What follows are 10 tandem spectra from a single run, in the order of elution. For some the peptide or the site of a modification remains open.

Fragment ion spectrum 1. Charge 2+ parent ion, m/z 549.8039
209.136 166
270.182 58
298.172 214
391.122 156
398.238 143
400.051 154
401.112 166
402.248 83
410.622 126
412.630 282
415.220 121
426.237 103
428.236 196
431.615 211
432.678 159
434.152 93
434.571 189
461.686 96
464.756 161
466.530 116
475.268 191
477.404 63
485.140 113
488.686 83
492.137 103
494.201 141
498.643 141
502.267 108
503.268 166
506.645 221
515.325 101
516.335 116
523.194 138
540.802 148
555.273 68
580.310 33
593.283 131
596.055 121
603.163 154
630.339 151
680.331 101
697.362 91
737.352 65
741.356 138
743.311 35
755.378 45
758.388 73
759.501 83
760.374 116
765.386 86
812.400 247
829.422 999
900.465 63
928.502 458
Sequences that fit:
- AVVAQQQAQR	high, 99%
Peak labels: 829.422 y7+, 928.502 y8+, 812.400 y7-NH3+, 464.756 y8++, 630.339 y5+, 540.802 prec-H2O++, 741.356 y6-NH3+, 415.220 y7++, 502.267 y4+, 758.388 y6+, 270.182 b3+, 580.310 b6-NH3+

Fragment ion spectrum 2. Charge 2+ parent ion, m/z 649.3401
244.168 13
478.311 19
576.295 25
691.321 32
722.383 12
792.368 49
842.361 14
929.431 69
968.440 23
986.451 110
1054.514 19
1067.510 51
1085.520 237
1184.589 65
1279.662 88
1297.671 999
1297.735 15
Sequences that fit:
- IVVGHTDTSGSPK	high, 99%
Peak labels: 1297.671 prec+, 1085.520 y11+, 986.451 y10+, 929.431 y9+, 1184.589 y12+, 1067.510 y11-H2O+, 792.368 y8+, 691.321 y7+, 576.295 y6+, 968.440 y10-H2O+, 1054.514 b11+, 244.168 y2+, 722.383 b7+

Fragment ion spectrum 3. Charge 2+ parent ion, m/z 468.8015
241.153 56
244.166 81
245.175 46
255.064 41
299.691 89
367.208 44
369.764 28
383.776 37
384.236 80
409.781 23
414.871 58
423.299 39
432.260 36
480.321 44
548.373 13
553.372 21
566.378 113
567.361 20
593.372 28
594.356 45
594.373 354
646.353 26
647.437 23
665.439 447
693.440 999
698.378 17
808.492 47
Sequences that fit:
- NRLPIVPK	low, 45%
Peak labels: 693.440 b6+, 594.373 b5+, 566.378 a5+, 244.166 y2+, 384.236 b3+, 367.208 b3-NH3+, 423.299 int. LPIV, 553.372 y5+

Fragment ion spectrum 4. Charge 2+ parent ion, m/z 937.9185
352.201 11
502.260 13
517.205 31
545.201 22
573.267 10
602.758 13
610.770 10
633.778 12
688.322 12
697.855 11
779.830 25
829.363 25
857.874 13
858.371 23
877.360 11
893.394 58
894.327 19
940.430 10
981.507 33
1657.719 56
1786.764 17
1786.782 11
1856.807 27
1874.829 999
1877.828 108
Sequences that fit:
- YEDHDAYGAHTLGQVGAA	fairly high, 90%
Peak labels: 1874.829 prec+, 893.394 b17++, 1657.719 b15+, 981.507 y11+, 517.205 a4+, 779.830 b14++, 829.363 b15++, 858.371 b16++ isotope, 545.201 b4+, 894.327 b7+, 857.874 b16++, 502.260 y6+

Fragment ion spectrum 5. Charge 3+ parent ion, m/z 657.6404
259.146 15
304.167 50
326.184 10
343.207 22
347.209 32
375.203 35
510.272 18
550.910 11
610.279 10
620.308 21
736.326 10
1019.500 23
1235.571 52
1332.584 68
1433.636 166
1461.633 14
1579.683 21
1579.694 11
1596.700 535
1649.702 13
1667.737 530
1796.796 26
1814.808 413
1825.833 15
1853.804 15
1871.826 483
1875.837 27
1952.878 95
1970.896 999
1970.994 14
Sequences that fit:
- VGFAYTD[-18.0106]TDRENYNPAR	low, 60%
- VGFAYT[-18.0106]DTDRENYNPAR	very low, 20%
- VGFAYTDT[-18.0106]DRENYNPAR	very low, 5%
- VGFAYTDTD[-18.0106]RENYNPAR	very low, 5%
Peak labels, taking the likeliest candidate: 1970.896 prec+, 1596.700 y13+, 1667.737 y14+, 1871.826 y16+, 1814.808 y15+, 1433.636 y12+, 1332.584 y11+, 1235.571 y10+, 304.167 b3+, 375.203 b4+, 347.209 a4+, 1796.796 b16+, 1019.500 y8+, 343.207 y3+, 1579.683 y13-NH3+, 620.308 y5+, 1853.804 y16-H2O+, 736.326 b7+, 326.184 y3-NH3+, 610.279 b11-H2O++

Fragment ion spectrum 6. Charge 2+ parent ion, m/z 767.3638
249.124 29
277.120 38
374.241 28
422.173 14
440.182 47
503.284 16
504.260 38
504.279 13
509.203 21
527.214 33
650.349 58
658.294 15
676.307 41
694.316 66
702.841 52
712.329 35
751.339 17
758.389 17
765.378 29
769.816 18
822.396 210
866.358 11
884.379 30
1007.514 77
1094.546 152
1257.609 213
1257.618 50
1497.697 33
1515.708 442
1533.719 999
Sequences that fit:
- EFYSK[+57.0215]GDFEGGLK	medium, 75%
Peak labels: 1533.719 prec+, 1257.609 y11+, 822.396 y8+, 1094.546 y10+, 1007.514 y9+, 694.316 b12++, 650.349 y6+, 702.841 y12++, 440.182 b3+, 504.260 y9++, 277.120 b2+, 712.329 b5+, 527.214 b4+, 884.379 b7+, 765.378 y7+, 249.124 a2+, 374.241 y4+, 509.203 b4-H2O+, 751.339 b6-H2O+, 503.284 y5+, 422.173 b3-H2O+, 866.358 b7-H2O+

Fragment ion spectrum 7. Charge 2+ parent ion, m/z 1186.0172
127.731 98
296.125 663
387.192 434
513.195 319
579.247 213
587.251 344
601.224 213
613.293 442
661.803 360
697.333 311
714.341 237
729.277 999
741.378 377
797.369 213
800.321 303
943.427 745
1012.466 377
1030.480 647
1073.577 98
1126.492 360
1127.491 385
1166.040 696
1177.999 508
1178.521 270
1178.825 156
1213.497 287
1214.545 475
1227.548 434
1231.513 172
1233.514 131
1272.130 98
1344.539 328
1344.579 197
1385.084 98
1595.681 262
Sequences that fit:
- VDVNQGTTDVDSPTAAAAGGTM[+15.9949]NY	fairly high, 90%
Peak labels: 729.277 y7+, 296.125 y2+, 613.293 b6+, 1227.548 y13+, 1127.491 b11-NH3+, 1012.466 b10-NH3+, 1126.492 b11-H2O+, 800.321 y8+, 714.341 b7+, 601.224 y5+, 797.369 b8-H2O+

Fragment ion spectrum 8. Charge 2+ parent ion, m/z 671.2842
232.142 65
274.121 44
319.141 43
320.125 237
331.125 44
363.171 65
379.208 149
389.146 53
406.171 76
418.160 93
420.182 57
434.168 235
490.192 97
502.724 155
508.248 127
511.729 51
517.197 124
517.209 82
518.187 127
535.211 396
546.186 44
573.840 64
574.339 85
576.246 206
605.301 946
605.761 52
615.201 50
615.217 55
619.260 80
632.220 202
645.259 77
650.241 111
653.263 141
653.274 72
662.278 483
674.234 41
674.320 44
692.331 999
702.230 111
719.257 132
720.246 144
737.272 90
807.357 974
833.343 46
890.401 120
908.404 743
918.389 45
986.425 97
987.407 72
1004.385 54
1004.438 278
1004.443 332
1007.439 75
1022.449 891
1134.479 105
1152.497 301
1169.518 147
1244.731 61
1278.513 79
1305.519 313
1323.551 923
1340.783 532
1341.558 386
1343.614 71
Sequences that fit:
- DGFNTDSPEFGR	high, 99%
Peak labels: 692.331 y6+, 807.357 y7+, 605.301 y5+, 1022.449 y9+, 908.404 y8+, 662.278 prec-H2O++, 535.211 b5+, 1341.558 prec+, 1004.443 y9-H2O+, 1152.497 y10-NH3+, 320.125 b3+, 434.168 b4+, 632.220 b6-H2O+, 502.724 y9-H2O++, 379.208 y3+, 1169.518 y10+, 720.246 b7-NH3+, 719.257 b7-H2O+, 508.248 y4+, 518.187 b5-NH3+, 890.401 y8-H2O+, 650.241 b6+, 737.272 b7+, 517.209 b5-H2O+, 406.171 a4+, 232.142 y2+, 511.729 y9++, 674.320 y6-H2O+, 331.125 int. NTD, 319.141 int. GFN

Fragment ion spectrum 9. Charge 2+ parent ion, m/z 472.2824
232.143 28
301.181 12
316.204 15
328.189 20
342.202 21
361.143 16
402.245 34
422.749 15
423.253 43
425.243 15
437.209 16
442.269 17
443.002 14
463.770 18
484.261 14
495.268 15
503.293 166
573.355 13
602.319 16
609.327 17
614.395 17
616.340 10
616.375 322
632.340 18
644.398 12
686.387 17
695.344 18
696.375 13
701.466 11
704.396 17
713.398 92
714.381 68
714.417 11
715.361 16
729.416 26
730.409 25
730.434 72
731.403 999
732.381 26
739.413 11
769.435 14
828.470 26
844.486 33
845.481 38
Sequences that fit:
- VIN[+0.9840]LTGLGR	high, 99%
Peak labels: 731.403 y7+, 616.375 y6+, 503.293 y5+, 713.398 y7-H2O+, 714.381 y7-NH3+, 423.253 b4-H2O+, 402.245 y4+, 844.486 y8+, 232.143 y2+, 342.202 int. IN[+0.9840]L, 328.189 b3+, 463.770 prec-NH3++, 422.749 y8++, 769.435 b8+

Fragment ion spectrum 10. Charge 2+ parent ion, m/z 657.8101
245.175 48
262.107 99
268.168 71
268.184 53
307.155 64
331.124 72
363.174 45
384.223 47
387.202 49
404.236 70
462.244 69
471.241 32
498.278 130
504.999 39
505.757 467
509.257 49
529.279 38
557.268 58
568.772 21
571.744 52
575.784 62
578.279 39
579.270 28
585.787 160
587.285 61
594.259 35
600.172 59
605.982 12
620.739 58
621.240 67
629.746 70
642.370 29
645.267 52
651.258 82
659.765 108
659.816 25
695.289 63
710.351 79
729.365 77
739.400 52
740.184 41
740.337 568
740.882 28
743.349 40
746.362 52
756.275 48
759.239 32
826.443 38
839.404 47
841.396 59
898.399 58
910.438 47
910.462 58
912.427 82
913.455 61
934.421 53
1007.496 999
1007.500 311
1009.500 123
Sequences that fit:
- SGYPAVYDVMGR	high, 99%
Peak labels: 1007.496 y9+, 740.337 y6+, 585.787 y10++, 462.244 y4+, 557.268 b6-H2O+, 934.421 b9-H2O+, 839.404 y7+, 910.438 y8+, 363.174 y3+

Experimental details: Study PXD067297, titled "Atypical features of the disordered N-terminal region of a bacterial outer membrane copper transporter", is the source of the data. The analysed material came from Caulobacter vibrioides NA1000. Caulobacter vibrioides strains with mutated or truncated PcoB (outer membrane copper transporter) and PcoA were compared by proteomics of periplasmic/outer membrane fractions. The study asks how the PcoB N-terminal domain affects PcoA and PcoB abundance and stability. Recorded for this sample: strain: NA1000; medium: PYE. The proteins had been digested by trypsin. Acquired on timsTOF Pro.